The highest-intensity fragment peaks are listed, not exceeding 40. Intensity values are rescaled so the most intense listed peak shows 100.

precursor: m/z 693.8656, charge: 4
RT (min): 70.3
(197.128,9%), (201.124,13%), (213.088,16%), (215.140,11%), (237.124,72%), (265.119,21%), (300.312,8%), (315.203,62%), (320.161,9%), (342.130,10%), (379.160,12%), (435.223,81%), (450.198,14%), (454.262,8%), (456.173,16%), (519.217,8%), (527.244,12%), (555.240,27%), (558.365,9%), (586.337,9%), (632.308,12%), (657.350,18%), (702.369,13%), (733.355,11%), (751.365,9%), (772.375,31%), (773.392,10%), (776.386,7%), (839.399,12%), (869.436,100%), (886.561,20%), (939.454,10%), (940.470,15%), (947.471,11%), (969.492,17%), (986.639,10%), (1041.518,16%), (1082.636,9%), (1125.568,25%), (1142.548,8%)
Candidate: TYNASITLQQQLKELTAPDENVPAK (probable)
Chemical formula: C121H198N32O42; Monoisotopic mass: 2771.4341 Da; Matched intensity: 74%; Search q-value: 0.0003; Taxon: Mus musculus
Labelled peaks: y_3 = 315.20 | y_6 = 657.35 | y_7 = 772.38 | y_8 = 869.44 | y_8++ = 435.22 | y_9 = 940.47 | y_10 = 1041.52 | b_2 = 265.12 | b_3 = 379.16 | b_4 = 450.20 | b_7 = 751.37 | y_2-NH3 = 201.12 | b_5-H2O = 519.22 | b_6-H2O = 632.31 | b_7-H2O = 733.36 | a_2 = 237.12 | int(VP) = 197.13 | int(PD) = 213.09 | int(IT) = 215.14 | int(PDE) = 342.13 | int(PDEN) = 456.17 | int(PDENV) = 555.24

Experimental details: Sampled organism(s): Mus musculus. The sample: material: nuclear extract; extract: GFP-trap immunoprecipitate. Proteolysis was carried out with trypsin. For these measurements the instrument was Q Exactive HF-X and fragmentation was done by HCD.